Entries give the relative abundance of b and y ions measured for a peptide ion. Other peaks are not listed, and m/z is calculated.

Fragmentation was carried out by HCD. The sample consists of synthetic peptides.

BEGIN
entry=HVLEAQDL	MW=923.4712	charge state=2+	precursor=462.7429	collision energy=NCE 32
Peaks
793.384 [26] <b7>
678.357 [21] <b6>
550.298 [69] <b5>
479.261 [89] <b4>
350.219 [37] <b3>
275.653 [5] <b5++>
247.129 [50] <y2>
240.134 [7] <b4++>
237.135 [100] <b2>
132.102 [61] <y1>
END

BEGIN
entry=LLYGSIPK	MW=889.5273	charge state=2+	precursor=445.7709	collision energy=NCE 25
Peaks
777.451 [16] <y7>
664.366 [100] <y6>
501.303 [13] <y5>
444.282 [1] <y4>
389.229 [2] <y7++>
332.687 [4] <y6++>
244.166 [20] <y2>
227.175 [25] <b2>
END

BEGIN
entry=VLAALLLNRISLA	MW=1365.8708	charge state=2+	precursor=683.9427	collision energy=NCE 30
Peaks
1267.810 [12] <y12>
1154.726 [72] <y11>
1083.688 [42] <y10>
1012.651 [59] <y9>
899.567 [100] <y8>
786.483 [88] <y7>
673.399 [52] <y6>
581.402 [21] <b6>
482.819 [34] <b9++>
468.318 [48] <b5>
355.234 [52] <b4>
284.197 [68] <b3>
213.160 [76] <b2>
203.139 [38] <y2>
END

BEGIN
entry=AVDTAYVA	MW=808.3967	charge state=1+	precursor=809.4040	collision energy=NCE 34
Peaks
621.288 [56] <b6>
458.225 [100] <b5>
387.187 [78] <b4>
286.140 [60] <b3>
189.123 [15] <y2>
171.113 [46] <b2>
END

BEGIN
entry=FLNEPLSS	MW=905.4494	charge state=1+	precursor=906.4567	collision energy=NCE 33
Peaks
801.414 [4] <b7>
714.382 [5] <b6>
601.298 [6] <b5>
532.261 [5] <y5>
504.245 [22] <b4>
403.219 [100] <y4>
375.203 [44] <b3>
306.166 [8] <y3>
261.160 [33] <b2>
193.082 [10] <y2>
END

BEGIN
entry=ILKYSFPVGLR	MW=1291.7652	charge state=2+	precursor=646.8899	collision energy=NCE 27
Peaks
1179.688 [1] <y10>
1066.604 [24] <y9>
938.509 [74] <y8>
775.446 [48] <y7>
752.434 [5] <b6>
688.414 [14] <y6>
605.366 [4] <b5>
590.348 [23] <y10++>
541.346 [25] <y5>
533.806 [100] <y9++>
518.334 [19] <b4>
355.270 [8] <b3>
345.224 [2] <y3>
227.175 [12] <b2>
175.119 [4] <y1>
END

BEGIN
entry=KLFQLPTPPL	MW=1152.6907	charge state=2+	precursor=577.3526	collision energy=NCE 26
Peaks
925.551 [5] <b8>
828.498 [66] <b7>
727.450 [2] <b6>
637.392 [6] <y6>
630.397 [15] <b5>
524.308 [6] <y5>
517.313 [3] <b4>
511.805 [1] <b9++>
463.279 [2] <b8++>
427.255 [2] <y4>
326.207 [100] <y3>
229.155 [19] <y2>
END

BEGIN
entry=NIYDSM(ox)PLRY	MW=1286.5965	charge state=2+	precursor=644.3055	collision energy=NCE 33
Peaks
1060.477 [100] <y8>
897.413 [43] <y7>
782.387 [38] <y6>
695.354 [8] <y5>
548.319 [40] <y4>
391.198 [10] <b3>
338.182 [15] <y2>
228.134 [39] <b2>
182.081 [34] <y1>
END

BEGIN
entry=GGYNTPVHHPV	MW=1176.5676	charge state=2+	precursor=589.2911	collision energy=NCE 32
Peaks
963.443 [27] <b9>
900.469 [15] <y8>
826.384 [14] <b8>
786.426 [27] <y7>
685.378 [86] <y6>
588.325 [7] <y5>
493.204 [17] <b5>
489.257 [28] <y4>
450.738 [7] <y8++>
392.156 [9] <b4>
352.198 [38] <y3>
343.193 [14] <y6++>
278.114 [55] <b3>
215.139 [100] <y2>
END

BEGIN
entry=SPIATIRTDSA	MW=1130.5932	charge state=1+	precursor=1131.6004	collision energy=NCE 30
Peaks
1042.553 [8] <b10>
955.521 [100] <b9>
947.516 [6] <y9>
739.446 [10] <b7>
549.263 [6] <y5>
470.261 [6] <b5>
369.213 [9] <b4>
298.176 [5] <b3>
END

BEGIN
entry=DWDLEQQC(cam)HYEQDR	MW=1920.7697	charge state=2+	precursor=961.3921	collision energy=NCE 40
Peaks
1505.644 [6] <y11>
1392.560 [13] <y10>
1263.517 [15] <y9>
1135.458 [15] <y8>
1007.400 [32] <y7>
847.369 [35] <y6>
787.326 [2] <b6>
710.310 [43] <y5>
659.267 [6] <b5>
547.247 [32] <y4>
530.225 [11] <b4>
504.204 [2] <y7++>
418.204 [33] <y3>
417.140 [100] <b3>
302.114 [92] <b2>
290.146 [11] <y2>
175.119 [69] <y1>
END

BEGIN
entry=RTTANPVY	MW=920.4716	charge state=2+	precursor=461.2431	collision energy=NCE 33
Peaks
740.405 [5] <b7>
544.284 [100] <b5>
430.241 [6] <b4>
359.204 [2] <b3>
321.172 [1] <b6++>
272.646 [3] <b5++>
182.081 [5] <y1>
END

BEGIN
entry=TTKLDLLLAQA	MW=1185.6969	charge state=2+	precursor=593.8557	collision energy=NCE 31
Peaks
984.609 [7] <y9>
969.598 [31] <b9>
898.561 [47] <b8>
856.514 [23] <y8>
785.477 [100] <b7>
743.430 [7] <y7>
672.393 [28] <b6>
628.403 [4] <y6>
559.309 [11] <b5>
515.319 [5] <y5>
485.303 [6] <b9++>
449.784 [21] <b8++>
444.282 [6] <b4>
402.235 [10] <y4>
393.242 [12] <b7++>
336.700 [1] <b6++>
331.198 [5] <b3>
289.151 [26] <y3>
218.114 [52] <y2>
203.103 [6] <b2>
END